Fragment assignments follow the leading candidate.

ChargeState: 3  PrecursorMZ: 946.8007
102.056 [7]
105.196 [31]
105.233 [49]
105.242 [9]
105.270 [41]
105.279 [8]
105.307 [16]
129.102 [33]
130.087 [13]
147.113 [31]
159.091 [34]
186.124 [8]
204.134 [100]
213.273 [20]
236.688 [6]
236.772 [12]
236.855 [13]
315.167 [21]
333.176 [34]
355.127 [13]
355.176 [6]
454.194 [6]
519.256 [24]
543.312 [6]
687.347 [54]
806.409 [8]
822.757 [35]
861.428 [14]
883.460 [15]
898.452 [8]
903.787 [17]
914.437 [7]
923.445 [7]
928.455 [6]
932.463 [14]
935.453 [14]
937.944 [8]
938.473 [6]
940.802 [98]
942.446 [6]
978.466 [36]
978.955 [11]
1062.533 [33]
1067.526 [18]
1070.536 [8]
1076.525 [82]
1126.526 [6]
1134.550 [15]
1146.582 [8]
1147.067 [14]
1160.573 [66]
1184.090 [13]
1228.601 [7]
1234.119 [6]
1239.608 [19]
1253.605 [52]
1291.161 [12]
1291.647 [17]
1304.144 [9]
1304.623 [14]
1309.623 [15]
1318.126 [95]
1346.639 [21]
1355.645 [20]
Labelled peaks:
y2	204.134
prec-H2O+++	940.802
b23++	1318.126
b19++	1076.525
b21++	1160.573
y6	687.347
b22++	1253.605
b17++	978.466
y22+++	822.757
y3	333.176
imm W	159.091
y1-H2O	129.102
y1	147.113
y4	519.256
y3-H2O	315.167
b24++	1346.639
b19-H2O++	1067.526
y24+++	903.787
y8	883.460
b23-NH3++	1309.623
y20++	1134.550
y1-NH3	130.087
b3-H2O	355.127
y21++	1184.090
y23++	1291.161
y15++	806.409
y2-H2O	186.124
y19++	1070.536
a8	914.437
a1	102.056
b8	942.446
b4-H2O	454.194
int. PAW	355.176
Candidates, best first:
1) EQDVVQGWRETSPTRGEPVPAWEGK, 99%
PTMs: none
Formula: C124H188N36O41
Calculated monoisotopic mass: 2837.3733 Da
Explained intensity: 69%
Source protein: Microtubule-associated protein 1A (Map1a, Q9QYR6)
Protein positions: 1623-1647
Observed mass: 2837.380 Da
Order taken from the database: G7-W8, R9-E10, T11-E17, P18-V19, P20-A21

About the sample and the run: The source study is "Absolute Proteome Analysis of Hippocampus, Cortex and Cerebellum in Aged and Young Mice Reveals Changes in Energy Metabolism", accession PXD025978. The sample material stems from Mus musculus. Sample conditions: strain: C57BL/10J; extract: SDS lysate, MED FASP LysC and trypsin digest. Protease used: trypsin. Precursors were fragmented using HCD; instrument: Q Exactive HF.